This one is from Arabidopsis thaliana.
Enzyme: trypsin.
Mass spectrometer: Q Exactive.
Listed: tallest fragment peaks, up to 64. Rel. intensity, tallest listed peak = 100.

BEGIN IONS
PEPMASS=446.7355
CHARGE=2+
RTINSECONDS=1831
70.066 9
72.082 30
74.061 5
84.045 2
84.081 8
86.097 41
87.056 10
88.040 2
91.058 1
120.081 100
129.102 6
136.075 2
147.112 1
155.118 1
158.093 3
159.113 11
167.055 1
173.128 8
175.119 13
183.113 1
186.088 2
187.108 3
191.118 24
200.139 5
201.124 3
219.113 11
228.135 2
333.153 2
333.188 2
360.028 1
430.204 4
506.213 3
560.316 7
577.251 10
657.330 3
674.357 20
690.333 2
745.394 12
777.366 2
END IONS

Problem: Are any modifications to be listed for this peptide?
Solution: Modifications to report: none.

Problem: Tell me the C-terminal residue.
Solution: Arginine, R.

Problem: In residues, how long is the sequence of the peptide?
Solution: It contains 8 residues.

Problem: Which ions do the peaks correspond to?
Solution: y(1) (175.12); y(3) (333.19); y(5) (560.32); y(6) (674.36); y(7) (745.39); b(2) (219.11); b(3) (333.15); y(1)-NH3 (158.09); y(4)-NH3 (430.20); y(6)-NH3 (657.33); a(2) (191.12); int AN (186.09); int NI-CO (200.14); int NI (228.14); L/I immonium (86.10); N immonium (87.06); F immonium (120.08)

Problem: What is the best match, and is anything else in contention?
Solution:
* FANINSAR (confident, 99%)
Likely also present: LSIAGNC[Carbamidomethyl]R (2+), giving b(2) (201.12); y(4) (506.21); y(5) (577.25); y(6) (690.33); y(7) (777.37)